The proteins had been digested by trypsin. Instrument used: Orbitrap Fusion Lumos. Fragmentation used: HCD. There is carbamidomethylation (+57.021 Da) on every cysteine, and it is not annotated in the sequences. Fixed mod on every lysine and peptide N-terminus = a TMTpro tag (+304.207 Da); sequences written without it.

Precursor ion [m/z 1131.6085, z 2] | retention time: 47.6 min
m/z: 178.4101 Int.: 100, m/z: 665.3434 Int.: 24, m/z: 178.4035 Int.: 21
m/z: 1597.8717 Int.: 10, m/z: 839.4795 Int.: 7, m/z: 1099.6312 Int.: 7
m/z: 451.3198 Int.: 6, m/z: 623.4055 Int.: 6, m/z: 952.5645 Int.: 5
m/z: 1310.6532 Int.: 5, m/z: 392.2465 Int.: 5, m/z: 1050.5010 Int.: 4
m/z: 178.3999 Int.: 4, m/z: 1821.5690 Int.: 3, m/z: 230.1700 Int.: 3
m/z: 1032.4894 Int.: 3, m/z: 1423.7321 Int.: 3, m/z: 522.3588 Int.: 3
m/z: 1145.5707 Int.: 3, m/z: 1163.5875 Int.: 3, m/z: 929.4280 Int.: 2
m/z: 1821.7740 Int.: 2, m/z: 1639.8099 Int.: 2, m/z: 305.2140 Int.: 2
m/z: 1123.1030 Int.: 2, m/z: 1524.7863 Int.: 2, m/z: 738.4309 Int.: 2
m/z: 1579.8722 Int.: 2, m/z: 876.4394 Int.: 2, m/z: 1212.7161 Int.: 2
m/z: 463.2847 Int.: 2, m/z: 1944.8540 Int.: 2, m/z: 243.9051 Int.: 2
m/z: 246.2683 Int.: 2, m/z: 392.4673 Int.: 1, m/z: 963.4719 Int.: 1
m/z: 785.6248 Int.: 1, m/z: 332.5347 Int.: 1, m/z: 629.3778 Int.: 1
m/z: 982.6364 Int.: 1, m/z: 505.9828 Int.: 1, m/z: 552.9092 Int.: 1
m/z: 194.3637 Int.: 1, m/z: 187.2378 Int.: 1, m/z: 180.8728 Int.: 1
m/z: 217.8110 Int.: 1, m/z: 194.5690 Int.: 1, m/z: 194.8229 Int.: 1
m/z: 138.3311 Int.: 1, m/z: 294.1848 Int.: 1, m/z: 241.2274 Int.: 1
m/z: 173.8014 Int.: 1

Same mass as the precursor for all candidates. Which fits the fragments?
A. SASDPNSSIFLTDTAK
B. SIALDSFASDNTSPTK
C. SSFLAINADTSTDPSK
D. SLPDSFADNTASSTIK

A = SASDPNSSIFLTDTAK.

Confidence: high, 99%
Identified fragments:
- 305.21: cleaved tag
- 392.25: b1
- 451.32: y1
- 463.28: b2
- 522.36: y2
- 623.41: y3
- 665.34: b4
- 738.43: y4
- 839.48: y5
- 876.44: b6
- 952.56: y6
- 963.47: b7
- 1032.49: b8-H2O
- 1050.50: b8
- 1099.63: y7
- 1123.10: prec-NH3++
- 1145.57: b9-H2O
- 1163.59: b9
- 1212.72: y8
- 1310.65: b10
- 1423.73: b11
- 1524.79: b12
- 1579.87: y12-H2O
- 1597.87: y12
- 1639.81: b13